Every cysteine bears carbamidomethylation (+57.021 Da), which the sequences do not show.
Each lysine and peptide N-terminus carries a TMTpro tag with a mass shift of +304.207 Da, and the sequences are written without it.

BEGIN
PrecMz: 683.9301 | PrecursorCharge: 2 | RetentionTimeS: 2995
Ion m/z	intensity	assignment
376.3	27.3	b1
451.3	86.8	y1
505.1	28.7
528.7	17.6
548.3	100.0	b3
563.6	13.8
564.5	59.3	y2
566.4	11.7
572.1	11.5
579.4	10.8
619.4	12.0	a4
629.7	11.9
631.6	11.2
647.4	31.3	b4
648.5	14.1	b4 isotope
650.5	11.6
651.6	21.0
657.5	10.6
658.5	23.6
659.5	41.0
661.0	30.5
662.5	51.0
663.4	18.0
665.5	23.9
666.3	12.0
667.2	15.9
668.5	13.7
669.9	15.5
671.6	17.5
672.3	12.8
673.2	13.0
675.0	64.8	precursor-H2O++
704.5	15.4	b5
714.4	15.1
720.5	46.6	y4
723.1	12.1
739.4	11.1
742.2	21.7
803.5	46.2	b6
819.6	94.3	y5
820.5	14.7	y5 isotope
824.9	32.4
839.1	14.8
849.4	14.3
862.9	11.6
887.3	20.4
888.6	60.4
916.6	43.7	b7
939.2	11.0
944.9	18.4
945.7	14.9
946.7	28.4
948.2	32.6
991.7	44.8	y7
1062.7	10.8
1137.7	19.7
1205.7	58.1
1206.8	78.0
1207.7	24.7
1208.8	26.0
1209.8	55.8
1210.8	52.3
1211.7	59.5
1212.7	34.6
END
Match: AGDVGVLK - 0.99
Monoisotopic mass: 1365.8477 Da | Protein match: tRNA endonuclease ANKZF1 (ANKZF1, Q9H8Y5) | Residues: 504-511 | Neutral mass: 1365.846 Da

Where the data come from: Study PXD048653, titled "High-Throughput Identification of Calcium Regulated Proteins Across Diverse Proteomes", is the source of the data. The sample derives from Homo sapiens. Sample conditions: strain: HEK293T; material: cell lysate, soluble fraction after heating; treatment: thermal gradient 42-62 °C (PISA); fraction: 3. Digestion of the proteins employed trypsin. Setup: Orbitrap Eclipse, CID. MS2 resolution: low (0.5 m/z tolerance).